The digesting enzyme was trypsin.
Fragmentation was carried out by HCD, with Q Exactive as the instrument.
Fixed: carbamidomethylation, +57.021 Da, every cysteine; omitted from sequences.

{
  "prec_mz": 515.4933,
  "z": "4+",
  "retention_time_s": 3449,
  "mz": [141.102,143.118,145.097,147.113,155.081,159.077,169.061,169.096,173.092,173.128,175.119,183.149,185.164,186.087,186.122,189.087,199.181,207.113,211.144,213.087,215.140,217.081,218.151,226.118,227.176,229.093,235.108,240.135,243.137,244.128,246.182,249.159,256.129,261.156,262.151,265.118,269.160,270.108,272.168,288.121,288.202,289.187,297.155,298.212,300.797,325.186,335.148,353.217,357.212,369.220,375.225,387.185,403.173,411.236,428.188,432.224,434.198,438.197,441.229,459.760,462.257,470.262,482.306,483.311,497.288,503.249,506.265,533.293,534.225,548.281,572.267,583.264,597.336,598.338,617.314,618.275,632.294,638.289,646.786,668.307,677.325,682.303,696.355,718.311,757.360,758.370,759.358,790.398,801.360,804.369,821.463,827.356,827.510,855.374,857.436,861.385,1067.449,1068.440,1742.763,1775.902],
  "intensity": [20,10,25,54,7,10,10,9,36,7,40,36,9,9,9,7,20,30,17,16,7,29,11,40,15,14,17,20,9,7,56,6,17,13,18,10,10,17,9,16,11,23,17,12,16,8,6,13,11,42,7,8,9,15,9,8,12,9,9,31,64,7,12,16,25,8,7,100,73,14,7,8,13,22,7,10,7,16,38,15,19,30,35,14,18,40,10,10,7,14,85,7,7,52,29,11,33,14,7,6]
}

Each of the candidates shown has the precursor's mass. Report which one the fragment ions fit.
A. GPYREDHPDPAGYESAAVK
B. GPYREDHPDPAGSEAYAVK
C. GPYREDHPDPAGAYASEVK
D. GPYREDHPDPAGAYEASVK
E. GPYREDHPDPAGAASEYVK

Choice C, GPYREDHPDPAGAYASEVK.

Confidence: 99%
Ion assignments: 147.113 -> y1, 246.182 -> y2, 375.225 -> y3, 462.257 -> y4, 533.293 -> y5, 696.355 -> y6, 155.081 -> b2, 718.311 -> b6, 855.374 -> b7, 428.188 -> b7^2, 1067.449 -> b9, 534.225 -> b9^2, 618.275 -> b11^2, 646.786 -> b12^2, 682.303 -> b13^2, 638.289 -> b18^3, 357.212 -> y3-H2O, 226.118 -> PAG internal, 270.108 -> ASE-H2O internal, 288.121 -> ASE internal, 297.155 -> PAGA internal, 387.185 -> ASEV internal, 438.197 -> PDPAG internal